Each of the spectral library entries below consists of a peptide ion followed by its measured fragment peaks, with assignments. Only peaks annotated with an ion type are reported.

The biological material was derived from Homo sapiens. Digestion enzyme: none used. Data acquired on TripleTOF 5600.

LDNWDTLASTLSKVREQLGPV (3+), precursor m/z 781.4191
215.1350 50 y2
343.1560 46 b3
416.1590 26 internal DNW
625.3240 41 y6-NH3
627.2490 21 b5-NH3
798.4540 47 y7
897.4940 27 y8
907.5090 58 y17(2+)
1000.5540 34 y18(2+)
1057.5840 34 y19(2+)
1112.6460 100 y10
1225.7340 30 y11
1326.8070 26 y12
1413.7990 37 y13
1466.8070 21 y14-H2O
1484.8510 60 y14
1698.9080 32 y16
P(correct): 99%